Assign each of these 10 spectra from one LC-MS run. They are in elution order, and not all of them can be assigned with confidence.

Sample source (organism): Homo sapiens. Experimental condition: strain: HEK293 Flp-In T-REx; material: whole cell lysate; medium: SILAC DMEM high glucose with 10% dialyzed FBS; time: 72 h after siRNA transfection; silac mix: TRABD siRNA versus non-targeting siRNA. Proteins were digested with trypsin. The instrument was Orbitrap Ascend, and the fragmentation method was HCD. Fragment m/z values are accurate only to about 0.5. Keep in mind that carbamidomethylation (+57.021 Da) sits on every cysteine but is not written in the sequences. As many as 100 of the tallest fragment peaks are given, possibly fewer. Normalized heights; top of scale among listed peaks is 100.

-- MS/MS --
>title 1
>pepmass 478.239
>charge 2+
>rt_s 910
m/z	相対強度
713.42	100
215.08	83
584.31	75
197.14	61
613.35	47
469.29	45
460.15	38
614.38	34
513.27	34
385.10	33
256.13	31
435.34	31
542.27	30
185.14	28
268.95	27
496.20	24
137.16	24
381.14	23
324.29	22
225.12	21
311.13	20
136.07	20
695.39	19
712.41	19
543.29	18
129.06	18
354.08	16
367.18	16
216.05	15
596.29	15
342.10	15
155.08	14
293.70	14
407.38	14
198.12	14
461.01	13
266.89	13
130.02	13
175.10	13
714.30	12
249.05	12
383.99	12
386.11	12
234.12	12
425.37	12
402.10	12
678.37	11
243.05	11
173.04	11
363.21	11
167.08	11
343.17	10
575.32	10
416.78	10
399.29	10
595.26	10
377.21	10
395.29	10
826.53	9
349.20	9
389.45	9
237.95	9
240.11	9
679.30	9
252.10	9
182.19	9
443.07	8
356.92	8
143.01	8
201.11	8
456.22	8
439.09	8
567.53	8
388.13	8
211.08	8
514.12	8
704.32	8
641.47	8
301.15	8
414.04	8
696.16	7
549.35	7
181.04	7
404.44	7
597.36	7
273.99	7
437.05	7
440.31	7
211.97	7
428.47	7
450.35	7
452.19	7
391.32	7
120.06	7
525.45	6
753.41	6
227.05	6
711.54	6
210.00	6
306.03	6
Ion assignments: 185.14: y1 | 256.13: y2 | 385.10: y3 | 513.27: y4 | 584.31: y5 | 713.42: y6 | 826.53: y7 | 243.05: b2 | 167.08: y1-H2O | 367.18: y3-H2O | 496.20: y4-NH3 | 225.12: b2-H2O | 354.08: b3-H2O | 753.41: b7-H2O | 215.08: a2 | 469.29: precursor-H2O++ | 386.11: y3 isotope | 514.12: y4 isotope | 714.30: y6 isotope
Ranking: {"ELEAQEAR[+10.0083]": "99%"}
Cleavages seen: 7 of 7
Organism: Homo sapiens
Neutral mass: 954.463 Da
Residues the ladder does not order: none

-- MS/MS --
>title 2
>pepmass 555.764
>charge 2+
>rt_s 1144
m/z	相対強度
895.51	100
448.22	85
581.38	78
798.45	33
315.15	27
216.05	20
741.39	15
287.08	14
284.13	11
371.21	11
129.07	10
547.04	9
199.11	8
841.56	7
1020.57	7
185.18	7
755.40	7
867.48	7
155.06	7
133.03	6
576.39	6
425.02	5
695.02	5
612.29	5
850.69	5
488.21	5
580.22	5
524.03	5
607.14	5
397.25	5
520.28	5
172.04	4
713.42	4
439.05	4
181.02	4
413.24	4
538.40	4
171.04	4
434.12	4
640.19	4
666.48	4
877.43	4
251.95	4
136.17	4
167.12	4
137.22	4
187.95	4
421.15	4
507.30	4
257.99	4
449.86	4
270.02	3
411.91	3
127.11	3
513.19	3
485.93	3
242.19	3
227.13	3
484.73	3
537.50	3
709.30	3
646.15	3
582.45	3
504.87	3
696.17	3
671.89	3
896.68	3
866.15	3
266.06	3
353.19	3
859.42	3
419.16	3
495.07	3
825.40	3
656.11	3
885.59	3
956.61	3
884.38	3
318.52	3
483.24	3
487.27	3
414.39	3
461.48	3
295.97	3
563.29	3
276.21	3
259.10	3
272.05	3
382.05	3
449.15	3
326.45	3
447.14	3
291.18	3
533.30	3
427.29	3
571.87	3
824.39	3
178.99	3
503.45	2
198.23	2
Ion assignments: 185.18: y1 | 284.13: y2 | 413.24: y3 | 581.38: y5 | 741.39: y6 | 371.21: y6++ | 798.45: y7 | 895.51: y8 | 448.22: y8++ | 216.05: b2 | 167.12: y1-H2O | 877.43: y8-H2O | 198.23: b2-H2O | 199.11: b2-NH3 | 353.19: b4-NH3 | 513.19: b5-NH3 | 547.04: precursor-H2O++ | 582.45: y5 isotope | 896.68: y8 isotope
Ranking: {"TNPGCPAEVR[+10.0083]": "99%"}
Cleavages seen: 7 of 9
Organism: Homo sapiens
Neutral mass: 1109.513 Da
Residues the ladder does not order: T1-N2, P6-A7

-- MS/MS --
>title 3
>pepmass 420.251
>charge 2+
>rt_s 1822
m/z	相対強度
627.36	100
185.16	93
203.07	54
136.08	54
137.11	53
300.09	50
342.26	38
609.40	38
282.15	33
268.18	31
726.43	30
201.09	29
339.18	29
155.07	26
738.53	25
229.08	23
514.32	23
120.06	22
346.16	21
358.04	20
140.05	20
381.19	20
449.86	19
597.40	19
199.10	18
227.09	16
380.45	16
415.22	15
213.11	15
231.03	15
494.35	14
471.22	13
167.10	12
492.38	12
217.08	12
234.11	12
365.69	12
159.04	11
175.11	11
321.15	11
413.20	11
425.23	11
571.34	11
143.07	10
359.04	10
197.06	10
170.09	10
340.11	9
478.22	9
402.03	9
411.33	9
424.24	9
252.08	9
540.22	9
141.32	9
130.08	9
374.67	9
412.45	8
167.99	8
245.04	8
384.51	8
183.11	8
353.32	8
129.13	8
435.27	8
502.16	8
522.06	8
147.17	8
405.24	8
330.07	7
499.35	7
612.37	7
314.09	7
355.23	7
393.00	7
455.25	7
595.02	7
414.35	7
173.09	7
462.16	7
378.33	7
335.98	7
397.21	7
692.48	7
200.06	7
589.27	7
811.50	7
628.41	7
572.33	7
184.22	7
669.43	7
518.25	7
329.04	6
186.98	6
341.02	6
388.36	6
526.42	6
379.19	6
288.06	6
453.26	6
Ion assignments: 155.07: y1 | 268.18: y2 | 381.19: y3 | 494.35: y4 | 609.40: y5 | 738.53: y6 | 231.03: b2 | 346.16: b3 | 572.33: b5 | 213.11: b2-H2O | 203.07: a2 | 411.33: precursor-H2O++
Ranking: {"TEDIIIK[+8.0142]": "90%"}
Cleavages seen: 6 of 6
Neutral mass: 838.487 Da
Residues the ladder does not order: none

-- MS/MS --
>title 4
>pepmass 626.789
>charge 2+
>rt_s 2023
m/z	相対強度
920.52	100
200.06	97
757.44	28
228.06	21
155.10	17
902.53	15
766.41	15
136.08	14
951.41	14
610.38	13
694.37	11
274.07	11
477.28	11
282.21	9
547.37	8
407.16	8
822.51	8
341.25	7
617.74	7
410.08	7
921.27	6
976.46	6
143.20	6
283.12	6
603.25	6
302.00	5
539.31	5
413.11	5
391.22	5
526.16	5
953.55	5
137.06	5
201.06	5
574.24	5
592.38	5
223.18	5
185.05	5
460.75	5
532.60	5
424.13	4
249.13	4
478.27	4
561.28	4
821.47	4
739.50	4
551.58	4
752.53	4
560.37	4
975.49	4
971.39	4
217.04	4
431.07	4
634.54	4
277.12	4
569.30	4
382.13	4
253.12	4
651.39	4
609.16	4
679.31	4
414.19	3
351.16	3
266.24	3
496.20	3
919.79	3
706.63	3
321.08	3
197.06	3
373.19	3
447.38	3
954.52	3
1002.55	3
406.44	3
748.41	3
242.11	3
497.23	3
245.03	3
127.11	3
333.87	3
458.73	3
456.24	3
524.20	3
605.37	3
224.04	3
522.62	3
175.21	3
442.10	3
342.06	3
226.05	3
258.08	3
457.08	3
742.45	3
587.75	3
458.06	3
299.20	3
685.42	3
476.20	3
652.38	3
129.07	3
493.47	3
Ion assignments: 185.05: y1 | 282.21: y2 | 547.37: y4 | 694.37: y5 | 822.51: y6 | 951.41: y7 | 431.07: b3 | 971.39: b7 | 274.07: a2
Ranking: {"DWEQFHQPR[+10.0083]": "90%"}
Cleavages seen: 6 of 8
Organism: Homo sapiens
Neutral mass: 1251.563 Da
Residues the ladder does not order: D1-W2, H6-Q7

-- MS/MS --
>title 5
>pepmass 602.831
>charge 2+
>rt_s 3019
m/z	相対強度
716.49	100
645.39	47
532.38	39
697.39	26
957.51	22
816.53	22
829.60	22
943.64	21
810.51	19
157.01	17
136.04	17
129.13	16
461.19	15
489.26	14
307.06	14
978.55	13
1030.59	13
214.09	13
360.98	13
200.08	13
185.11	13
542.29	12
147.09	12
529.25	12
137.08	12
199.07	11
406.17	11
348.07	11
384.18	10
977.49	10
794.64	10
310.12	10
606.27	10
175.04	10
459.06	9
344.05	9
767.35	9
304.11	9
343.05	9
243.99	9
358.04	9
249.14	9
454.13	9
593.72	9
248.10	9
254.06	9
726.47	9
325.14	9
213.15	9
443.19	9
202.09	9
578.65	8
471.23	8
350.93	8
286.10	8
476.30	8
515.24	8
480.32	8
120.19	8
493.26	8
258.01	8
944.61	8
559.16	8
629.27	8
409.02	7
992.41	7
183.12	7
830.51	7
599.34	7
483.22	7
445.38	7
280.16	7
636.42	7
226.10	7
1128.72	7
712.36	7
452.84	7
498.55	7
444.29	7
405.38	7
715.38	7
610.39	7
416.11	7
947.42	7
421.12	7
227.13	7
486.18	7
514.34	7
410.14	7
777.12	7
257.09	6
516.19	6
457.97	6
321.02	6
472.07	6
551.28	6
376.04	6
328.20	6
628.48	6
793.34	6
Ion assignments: 185.11: y1 | 532.38: y4 | 645.39: y5 | 716.49: y6 | 829.60: y7 | 943.64: y8 | 1030.59: y9 | 175.04: b2 | 376.04: b4 | 489.26: b5 | 443.19: y3-H2O | 514.34: y4-H2O | 628.48: y5-NH3 | 157.01: b2-H2O | 471.23: b5-H2O | 542.29: b6-H2O | 726.47: b8-H2O | 147.09: a2 | 348.07: y2 or a4 | 593.72: precursor-H2O++ | 136.04: imm. Y | 830.51: y7 isotope | 944.61: y8 isotope
Ranking: {"SSSNLALALYR[+10.0083]": "99%"}
Cleavages seen: 7 of 10
Organism: Homo sapiens
Neutral mass: 1203.647 Da
Residues the ladder does not order: A8-Y10

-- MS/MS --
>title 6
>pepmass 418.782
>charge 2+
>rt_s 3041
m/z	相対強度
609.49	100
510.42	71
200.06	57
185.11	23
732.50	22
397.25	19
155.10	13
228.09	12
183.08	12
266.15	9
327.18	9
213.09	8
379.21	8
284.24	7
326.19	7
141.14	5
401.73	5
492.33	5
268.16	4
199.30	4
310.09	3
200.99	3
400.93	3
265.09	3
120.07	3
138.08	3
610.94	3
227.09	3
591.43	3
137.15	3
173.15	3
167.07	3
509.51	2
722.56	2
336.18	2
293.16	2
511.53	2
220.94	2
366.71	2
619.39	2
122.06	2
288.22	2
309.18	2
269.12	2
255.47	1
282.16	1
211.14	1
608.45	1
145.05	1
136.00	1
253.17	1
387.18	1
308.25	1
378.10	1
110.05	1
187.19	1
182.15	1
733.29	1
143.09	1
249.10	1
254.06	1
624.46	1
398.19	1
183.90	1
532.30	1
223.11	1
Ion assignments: 185.11: y1 | 284.24: y2 | 397.25: y3 | 510.42: y4 | 609.49: y5 | 722.56: y6 | 228.09: b2 | 327.18: b3 | 167.07: y1-H2O | 266.15: y2-H2O | 379.21: y3-H2O | 492.33: y4-H2O | 591.43: y5-H2O | 310.09: b3-NH3 | 200.06: a2 | 398.19: y3 isotope | 511.53: y4 isotope
Ranking: {"NLVLLVR[+10.0083]": "99%"}
Cleavages seen: 6 of 6
Organism: Homo sapiens
Neutral mass: 835.549 Da
Residues the ladder does not order: none

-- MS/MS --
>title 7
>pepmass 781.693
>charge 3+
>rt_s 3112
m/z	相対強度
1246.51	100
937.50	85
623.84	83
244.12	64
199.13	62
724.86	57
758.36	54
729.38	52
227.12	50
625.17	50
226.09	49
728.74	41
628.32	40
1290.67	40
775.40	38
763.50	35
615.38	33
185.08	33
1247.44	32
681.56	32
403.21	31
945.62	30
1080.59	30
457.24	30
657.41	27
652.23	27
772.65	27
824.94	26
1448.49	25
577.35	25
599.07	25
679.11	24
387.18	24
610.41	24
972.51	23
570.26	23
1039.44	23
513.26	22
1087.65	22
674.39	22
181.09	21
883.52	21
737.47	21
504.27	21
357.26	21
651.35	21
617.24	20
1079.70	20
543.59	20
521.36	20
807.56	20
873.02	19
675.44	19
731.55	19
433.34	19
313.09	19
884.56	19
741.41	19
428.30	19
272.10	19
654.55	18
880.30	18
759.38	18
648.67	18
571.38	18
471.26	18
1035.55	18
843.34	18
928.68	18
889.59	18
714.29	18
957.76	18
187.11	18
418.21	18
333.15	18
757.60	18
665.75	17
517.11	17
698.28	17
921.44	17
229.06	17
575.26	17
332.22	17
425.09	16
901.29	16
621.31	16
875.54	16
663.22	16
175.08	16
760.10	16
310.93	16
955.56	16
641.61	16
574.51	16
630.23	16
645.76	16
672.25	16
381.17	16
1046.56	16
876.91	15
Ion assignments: 185.08: y1 | 621.31: y4 | 758.36: y5 | 921.44: y6 | 1035.55: y7 | 1246.51: y9 | 623.84: y9++ | 681.56: y10++ | 1448.49: y11 | 724.86: y11++ | 824.94: y13++ | 937.50: y15++ | 227.12: b2 | 199.13: a2 | 759.38: y5 isotope | 1247.44: y9 isotope
Ranking: {"ILENPQSLSDPNNYHEFCR[+10.0083]": "99%"}
Cleavages seen: 11 of 18
Organism: Homo sapiens
Neutral mass: 2342.057 Da
Residues the ladder does not order: E3-N4, P5-Q6, S7-L8, P11-N12, E16-C18

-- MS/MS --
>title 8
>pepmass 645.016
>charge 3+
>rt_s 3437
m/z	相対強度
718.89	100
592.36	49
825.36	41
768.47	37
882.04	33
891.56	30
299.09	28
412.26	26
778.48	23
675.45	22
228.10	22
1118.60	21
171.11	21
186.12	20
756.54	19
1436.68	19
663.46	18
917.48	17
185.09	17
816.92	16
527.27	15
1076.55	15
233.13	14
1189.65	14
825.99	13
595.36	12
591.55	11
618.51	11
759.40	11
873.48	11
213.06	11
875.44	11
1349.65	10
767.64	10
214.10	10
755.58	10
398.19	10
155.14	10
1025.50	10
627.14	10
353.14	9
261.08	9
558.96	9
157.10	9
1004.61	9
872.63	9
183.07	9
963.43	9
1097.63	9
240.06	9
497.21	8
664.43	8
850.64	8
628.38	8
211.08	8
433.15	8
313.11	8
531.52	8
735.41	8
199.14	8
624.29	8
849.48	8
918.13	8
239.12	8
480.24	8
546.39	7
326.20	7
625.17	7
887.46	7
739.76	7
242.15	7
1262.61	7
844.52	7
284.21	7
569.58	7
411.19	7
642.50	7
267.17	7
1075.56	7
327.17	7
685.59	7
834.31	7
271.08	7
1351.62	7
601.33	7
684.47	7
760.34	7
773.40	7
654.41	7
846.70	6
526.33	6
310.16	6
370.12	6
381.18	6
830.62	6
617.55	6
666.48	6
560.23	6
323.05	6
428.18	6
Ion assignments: 155.14: y1 | 242.15: y2 | 299.09: y3 | 412.26: y4 | 527.27: y5 | 663.46: y6 | 778.48: y7 | 891.56: y8 | 1004.61: y9 | 1118.60: y10 | 1189.65: y11 | 595.36: y11++ | 1349.65: y12 | 675.45: y12++ | 1436.68: y13 | 718.89: y13++ | 768.47: y14++ | 825.36: y15++ | 882.04: y16++ | 917.48: y17++ | 171.11: b2 | 284.21: b3 | 398.19: b4 | 497.21: b5 | 666.48: y12-H2O++ | 759.40: y14-H2O++ | 381.18: b4-NH3 | 480.24: b5-NH3 | 1025.50: b10-NH3 | 664.43: y6 isotope
Ranking: {"VALNVSCANLLDK[+8.0142]DIGSK[+8.0142]": "99%"}
Cleavages seen: 17 of 17
Organism: Homo sapiens
Neutral mass: 1932.026 Da
Residues the ladder does not order: none

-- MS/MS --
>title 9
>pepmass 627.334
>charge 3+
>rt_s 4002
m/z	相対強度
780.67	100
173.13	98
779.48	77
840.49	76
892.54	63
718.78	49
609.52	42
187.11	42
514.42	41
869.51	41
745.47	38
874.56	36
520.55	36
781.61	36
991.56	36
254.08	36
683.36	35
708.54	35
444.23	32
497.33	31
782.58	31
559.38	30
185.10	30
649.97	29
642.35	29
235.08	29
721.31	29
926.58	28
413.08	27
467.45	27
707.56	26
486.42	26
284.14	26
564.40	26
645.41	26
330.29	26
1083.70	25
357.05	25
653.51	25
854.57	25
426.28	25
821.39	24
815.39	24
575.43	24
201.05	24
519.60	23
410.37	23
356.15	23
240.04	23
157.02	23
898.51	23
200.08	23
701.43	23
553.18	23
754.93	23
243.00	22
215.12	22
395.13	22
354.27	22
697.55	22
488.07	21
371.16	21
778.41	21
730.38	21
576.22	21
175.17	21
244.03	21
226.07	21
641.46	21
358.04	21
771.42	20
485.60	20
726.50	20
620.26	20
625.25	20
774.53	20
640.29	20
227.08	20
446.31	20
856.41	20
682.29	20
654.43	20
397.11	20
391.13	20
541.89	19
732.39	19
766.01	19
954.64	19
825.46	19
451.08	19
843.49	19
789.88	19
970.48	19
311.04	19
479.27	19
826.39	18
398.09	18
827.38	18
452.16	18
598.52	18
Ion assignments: 185.10: y1 | 514.42: y4 | 642.35: y5 | 779.48: y6 | 892.54: y7 | 991.56: y8 | 645.41: y11++ | 718.78: y12++ | 840.49: y14++ | 201.05: b2 | 444.23: b4 | 970.48: b9-H2O | 173.13: a2
Ranking: {"SIDQFANLVLHQTVER[+10.0083]": "99%"}
Cleavages seen: 9 of 15
Organism: Homo sapiens
Neutral mass: 1878.980 Da
Residues the ladder does not order: S1-I2, D3-Q4, A6-L8, T13-E15

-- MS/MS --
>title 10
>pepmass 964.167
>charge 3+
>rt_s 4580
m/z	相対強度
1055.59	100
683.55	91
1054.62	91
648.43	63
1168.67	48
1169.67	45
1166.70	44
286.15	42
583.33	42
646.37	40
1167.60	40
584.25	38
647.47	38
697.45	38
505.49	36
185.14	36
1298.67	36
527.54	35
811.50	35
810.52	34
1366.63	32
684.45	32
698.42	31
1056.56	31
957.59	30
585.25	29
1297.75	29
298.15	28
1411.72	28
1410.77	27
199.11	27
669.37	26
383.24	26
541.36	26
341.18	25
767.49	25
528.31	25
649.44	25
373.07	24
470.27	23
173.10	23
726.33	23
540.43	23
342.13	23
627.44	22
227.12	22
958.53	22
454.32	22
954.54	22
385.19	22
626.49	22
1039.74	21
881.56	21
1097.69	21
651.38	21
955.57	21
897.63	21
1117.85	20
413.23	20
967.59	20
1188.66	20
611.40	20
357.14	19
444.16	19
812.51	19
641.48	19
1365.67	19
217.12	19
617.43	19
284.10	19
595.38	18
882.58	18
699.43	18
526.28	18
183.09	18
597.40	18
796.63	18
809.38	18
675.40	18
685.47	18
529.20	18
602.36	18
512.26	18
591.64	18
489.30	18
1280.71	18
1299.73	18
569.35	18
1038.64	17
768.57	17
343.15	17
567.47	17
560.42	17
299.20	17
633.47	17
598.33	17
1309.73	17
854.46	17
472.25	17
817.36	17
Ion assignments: 173.10: y2 | 683.55: y8 | 505.49: y11++ | 569.35: y13++ | 1298.67: b16 | 1411.72: b17 | 286.15: y3-H2O | 1280.71: b16-H2O | 697.45: b17-H2O++ | 1168.67: y27++ or b28++ | 684.45: y8 isotope | 1299.73: b16 isotope
Ranking: {"GSPGAQGPPGAPGPLGIAGITGARGLAGPPGMPG": "50%"}
Neutral mass: 2889.479 Da